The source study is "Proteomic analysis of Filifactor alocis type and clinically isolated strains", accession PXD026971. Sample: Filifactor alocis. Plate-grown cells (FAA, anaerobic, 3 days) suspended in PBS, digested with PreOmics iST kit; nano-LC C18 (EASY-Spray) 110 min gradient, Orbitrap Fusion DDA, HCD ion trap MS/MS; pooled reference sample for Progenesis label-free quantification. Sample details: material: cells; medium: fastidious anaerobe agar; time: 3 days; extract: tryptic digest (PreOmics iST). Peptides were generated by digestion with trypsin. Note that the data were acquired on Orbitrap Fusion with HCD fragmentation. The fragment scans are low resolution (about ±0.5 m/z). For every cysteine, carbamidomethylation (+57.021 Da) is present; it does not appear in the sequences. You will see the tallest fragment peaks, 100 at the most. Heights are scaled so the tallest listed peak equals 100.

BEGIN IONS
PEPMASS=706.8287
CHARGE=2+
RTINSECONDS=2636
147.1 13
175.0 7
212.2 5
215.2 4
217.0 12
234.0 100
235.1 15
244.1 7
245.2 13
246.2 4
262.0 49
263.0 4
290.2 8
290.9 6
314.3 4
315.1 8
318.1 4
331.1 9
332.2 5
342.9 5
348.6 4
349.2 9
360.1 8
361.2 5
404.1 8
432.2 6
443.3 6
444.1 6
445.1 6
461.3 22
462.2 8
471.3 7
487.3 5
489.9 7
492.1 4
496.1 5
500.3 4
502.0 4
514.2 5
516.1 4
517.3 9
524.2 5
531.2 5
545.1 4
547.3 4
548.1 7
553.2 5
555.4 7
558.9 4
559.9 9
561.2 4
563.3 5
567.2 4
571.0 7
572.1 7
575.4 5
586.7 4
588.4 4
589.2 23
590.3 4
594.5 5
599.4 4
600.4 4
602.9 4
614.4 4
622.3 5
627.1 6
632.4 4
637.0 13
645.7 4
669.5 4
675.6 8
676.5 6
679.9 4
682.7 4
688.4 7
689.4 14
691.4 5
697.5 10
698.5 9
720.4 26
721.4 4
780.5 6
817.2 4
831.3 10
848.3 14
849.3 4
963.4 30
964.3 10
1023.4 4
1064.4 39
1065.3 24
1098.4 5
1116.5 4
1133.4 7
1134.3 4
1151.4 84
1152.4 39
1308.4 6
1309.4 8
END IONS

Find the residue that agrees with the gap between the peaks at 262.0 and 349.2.
A residue mass of 87.0, that of serine (S), matches the observed gap of 87.2.

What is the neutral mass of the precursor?
It is 1411.643 Da, since (m/z − 1.00728) × 2 gives that value.

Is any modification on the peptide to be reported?
No modifications to list.

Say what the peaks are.
147.1 [y1 +K]; 360.1 [y3 +NV]; 461.3 [y4 +T]; 589.2 [y5 +Q]; 720.4 [y6 +M]; 848.3 [y7 +Q]; 963.4 [y8 +D]; 1064.4 [y9 +T]; 1151.4 [y10 +S]; 262.0 [b2 +NF]; 349.2 [b3 +S]; 831.3 [y7-NH3]; 1133.4 [y10-H2O]; 244.1 [b2-H2O]; 245.2 [b2-NH3]; 331.1 [b3-H2O]; 432.2 [b4-H2O]; 547.3 [b5-H2O]; 548.1 [b5-NH3]; 234.0 [a2]; 697.5 [p-H2O++]; 462.2 [y4 iso1]; 590.3 [y5 iso1]; 721.4 [y6 iso1]; 849.3 [y7 iso1]; 964.3 [y8 iso1]; 1065.3 [y9 iso1]; 1152.4 [y10 iso1]

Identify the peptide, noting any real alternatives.
NFSTDQMQTNVK (0.99)